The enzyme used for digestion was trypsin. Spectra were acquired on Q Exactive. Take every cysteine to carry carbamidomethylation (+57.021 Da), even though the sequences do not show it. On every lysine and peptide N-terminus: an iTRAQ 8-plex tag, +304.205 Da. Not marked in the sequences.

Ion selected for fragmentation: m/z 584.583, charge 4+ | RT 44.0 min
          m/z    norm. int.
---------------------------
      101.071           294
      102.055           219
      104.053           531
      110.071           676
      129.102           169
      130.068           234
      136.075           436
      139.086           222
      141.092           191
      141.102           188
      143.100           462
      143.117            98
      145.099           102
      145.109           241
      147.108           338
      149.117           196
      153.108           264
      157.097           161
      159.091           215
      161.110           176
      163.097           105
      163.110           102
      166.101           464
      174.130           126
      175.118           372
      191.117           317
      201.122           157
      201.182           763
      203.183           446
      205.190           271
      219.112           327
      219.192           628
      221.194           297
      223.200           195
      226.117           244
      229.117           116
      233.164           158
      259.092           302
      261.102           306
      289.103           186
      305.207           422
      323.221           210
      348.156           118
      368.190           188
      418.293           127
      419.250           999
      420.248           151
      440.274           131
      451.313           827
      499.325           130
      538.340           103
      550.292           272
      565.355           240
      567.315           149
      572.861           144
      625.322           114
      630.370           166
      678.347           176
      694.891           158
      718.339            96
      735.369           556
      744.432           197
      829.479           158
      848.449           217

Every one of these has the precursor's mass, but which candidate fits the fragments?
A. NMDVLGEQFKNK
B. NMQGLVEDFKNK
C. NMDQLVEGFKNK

B, which is NMQGLVEDFKNK.

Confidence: very strong
Peak annotations: 419.250 is b1, 451.313 is y1, 735.369 is b4, 104.053 is M immonium, 305.207 is tag ion, 101.071 is Q immonium, 550.292 is b2, 565.355 is y2, 102.055 is E immonium, 848.449 is b5, 744.432 is y7++, 678.347 is b3, 630.370 is y5++, 829.479 is y9++, 694.891 is y6++, 572.861 is y4++, 499.325 is y3++, 718.339 is b4-NH3